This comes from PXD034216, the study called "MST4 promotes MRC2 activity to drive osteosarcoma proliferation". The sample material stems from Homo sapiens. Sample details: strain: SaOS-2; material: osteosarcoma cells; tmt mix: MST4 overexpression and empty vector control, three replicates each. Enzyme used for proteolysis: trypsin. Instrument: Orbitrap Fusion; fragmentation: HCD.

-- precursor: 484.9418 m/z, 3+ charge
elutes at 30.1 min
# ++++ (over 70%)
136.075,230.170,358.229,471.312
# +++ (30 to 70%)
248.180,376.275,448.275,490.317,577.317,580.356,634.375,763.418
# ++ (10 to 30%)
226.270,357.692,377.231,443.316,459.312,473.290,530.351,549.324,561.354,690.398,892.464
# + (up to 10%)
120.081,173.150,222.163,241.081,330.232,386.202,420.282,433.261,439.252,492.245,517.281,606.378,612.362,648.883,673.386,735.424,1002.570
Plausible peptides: {"[+229.1629]-QIYEEANK[+229.1629]": "high"}
PTMs: a TMT 6/10/11-plex tag on the N-terminus and a TMT 6/10/11-plex tag on K8; Formula: C59[13C]8H107N13[15N]2O20; Precursor error: +0.7 ppm; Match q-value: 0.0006; From protein: Crooked neck-like protein 1 (CRNKL1, Q9BZJ0); Location: 733-740; Protein's organism: Homo sapiens; Precursor neutral mass: 1451.804 Da
Labelled peaks:
mz,ion
376.275,y1 +K[+229.1629]
490.317,y2 +N
561.354,y3 +A
690.398,y4 +E
358.229,b1 +[+229.1629]-Q
471.312,b2 +I
634.375,b3 +Y
763.418,b4 +E
892.464,b5 +E
473.290,y2-NH3
330.232,a1
443.316,a2
606.378,a3
735.424,a4
136.075,immonium Y
230.170,tag ion